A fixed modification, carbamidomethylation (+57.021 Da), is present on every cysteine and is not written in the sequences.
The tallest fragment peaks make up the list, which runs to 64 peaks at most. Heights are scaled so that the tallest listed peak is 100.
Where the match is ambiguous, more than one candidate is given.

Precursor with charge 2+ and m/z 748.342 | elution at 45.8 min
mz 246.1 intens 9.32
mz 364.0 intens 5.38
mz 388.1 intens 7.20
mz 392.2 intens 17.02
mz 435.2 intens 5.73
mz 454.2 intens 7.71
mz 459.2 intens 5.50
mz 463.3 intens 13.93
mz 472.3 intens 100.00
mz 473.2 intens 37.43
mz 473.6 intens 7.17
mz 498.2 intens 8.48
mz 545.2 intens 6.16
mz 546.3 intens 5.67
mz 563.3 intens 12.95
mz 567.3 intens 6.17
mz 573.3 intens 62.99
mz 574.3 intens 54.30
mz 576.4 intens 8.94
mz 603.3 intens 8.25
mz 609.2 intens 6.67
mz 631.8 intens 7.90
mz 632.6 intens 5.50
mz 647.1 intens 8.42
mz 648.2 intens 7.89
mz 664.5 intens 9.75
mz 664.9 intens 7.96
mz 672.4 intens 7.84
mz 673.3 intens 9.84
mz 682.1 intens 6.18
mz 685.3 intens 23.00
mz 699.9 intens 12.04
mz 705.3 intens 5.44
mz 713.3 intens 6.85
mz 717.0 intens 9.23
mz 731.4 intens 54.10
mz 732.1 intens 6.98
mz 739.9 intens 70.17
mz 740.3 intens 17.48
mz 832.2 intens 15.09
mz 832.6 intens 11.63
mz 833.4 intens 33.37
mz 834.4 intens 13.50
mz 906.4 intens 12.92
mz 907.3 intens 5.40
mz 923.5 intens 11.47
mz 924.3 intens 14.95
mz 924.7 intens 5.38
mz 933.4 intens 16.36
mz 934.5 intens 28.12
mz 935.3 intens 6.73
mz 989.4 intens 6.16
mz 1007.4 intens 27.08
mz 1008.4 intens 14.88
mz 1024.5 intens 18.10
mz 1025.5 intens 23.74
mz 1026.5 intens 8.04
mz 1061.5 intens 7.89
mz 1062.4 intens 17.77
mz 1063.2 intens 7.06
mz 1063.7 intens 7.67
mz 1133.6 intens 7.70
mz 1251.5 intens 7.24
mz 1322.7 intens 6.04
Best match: FSEAQTCVTPEAR
Confidence: high, 99%
Modified residues: only the fixed ones; Elemental formula: C62H98N18O23S; Calculated monoisotopic mass: 1494.6773 Da; Explained intensity: 37%; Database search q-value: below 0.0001; Species: Prymnesium parvum
Identified fragments: 246.1 y2; 364.0 b3; 435.2 b4; 454.2 y4-H2O; 472.3 y4; 473.2 y4 13C; 545.2 b5-H2O; 563.3 b5; 573.3 y5; 672.4 y6; 906.4 b8-NH3; 907.3 b8-NH3 13C; 923.5 b8; 933.4 y8; 1007.4 b9-NH3; 1008.4 b9-NH3 13C; 1024.5 b9; 1061.5 y9

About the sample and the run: Biological source: Prymnesium parvum. Lyophilized cells lysed in urea/SDS buffer, sonicated, reduced (DTT), alkylated (IAA), trypsin digested; nanoLC C18 (150 mm) 183-min gradient, Orbitrap Fusion positive mode, data-dependent HCD with ion-trap MS2. Sample details: strain: 12B1; material: lyophilized cell pellet; extract: tryptic peptides (urea/SDS lysate). Peptides were produced with trypsin as the protease. The peptide ions were fragmented by CID; the mass spectrometer was Orbitrap Fusion. Expect fragment mass errors of up to 0.5 m/z.